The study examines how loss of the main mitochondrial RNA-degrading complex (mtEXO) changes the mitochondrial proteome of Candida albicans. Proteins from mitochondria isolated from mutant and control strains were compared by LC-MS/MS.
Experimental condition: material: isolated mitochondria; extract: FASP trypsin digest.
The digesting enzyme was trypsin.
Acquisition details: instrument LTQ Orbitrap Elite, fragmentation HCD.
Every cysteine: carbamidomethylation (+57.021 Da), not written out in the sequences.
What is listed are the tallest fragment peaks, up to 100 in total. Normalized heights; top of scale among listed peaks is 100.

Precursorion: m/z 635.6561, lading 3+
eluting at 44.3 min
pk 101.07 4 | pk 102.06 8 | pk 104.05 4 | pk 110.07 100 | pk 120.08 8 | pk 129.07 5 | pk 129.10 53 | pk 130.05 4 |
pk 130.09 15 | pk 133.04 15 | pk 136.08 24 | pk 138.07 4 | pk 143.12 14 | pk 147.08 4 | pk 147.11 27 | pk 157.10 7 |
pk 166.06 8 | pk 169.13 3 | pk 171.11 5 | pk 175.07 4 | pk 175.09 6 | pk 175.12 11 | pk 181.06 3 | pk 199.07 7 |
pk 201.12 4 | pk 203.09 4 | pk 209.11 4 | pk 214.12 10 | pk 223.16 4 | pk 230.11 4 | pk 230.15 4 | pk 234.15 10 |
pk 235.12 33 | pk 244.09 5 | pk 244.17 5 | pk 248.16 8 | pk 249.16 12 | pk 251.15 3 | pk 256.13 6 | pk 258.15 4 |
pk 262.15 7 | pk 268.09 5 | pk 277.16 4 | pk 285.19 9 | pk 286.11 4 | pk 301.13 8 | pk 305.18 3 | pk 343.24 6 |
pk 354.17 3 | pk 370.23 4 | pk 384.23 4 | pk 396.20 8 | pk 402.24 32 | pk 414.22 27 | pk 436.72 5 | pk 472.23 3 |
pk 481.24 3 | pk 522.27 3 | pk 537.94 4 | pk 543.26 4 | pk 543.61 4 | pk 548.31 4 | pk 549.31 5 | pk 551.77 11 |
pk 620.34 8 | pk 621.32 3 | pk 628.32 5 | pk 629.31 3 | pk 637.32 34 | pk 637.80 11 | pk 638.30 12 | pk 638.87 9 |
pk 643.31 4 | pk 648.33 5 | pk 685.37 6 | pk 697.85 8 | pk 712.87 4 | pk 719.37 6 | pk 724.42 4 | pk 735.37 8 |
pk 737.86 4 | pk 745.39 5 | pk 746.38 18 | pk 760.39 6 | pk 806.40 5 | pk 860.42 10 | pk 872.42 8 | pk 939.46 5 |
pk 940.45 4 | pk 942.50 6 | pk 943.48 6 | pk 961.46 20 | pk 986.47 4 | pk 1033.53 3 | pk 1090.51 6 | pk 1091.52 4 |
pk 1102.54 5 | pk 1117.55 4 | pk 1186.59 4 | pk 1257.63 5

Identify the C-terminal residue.
K = lysine.

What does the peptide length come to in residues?
Residue count: 17.

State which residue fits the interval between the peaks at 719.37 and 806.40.
Delta = 87.03; match: serine (S) (residue mass 87.03).

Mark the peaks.
147.11 y1 +K, 248.16 y2 +T, 305.18 y3 +G, 402.24 y4 +P, 549.31 y5 +F, 620.34 y6 +A, 735.37 y7 +D, 872.42 y8 +H, 436.72 y8^2, 986.47 y9 +N, 1186.59 y11 +SI, 1257.63 y12 +A, 629.31 y12^2, 697.85 y13^2 +H, 746.38 y14^2 +P, 543.61 y15^3 +H, 277.16 b2 +IY, 414.22 b3 +H, 648.33 b5 +PH, 719.37 b6 +A, 806.40 b7 +S, 1033.53 b9 +IN, 643.31 b11^2 +HD, 129.10 y1-H2O, 130.09 y1-NH3, 230.15 y2-H2O, 384.23 y4-H2O, 737.86 y14-NH3^2, 396.20 b3-H2O, 249.16 a2, 201.12 internal SI, 209.11 internal HA, 235.12 internal HP, 256.13 internal PGT, 301.13 internal YH, 110.07 H immonium, 120.08 F immonium, 136.08 Y immonium

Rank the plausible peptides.
1. IYHPHASINHDAFPGTK (firm, 99%)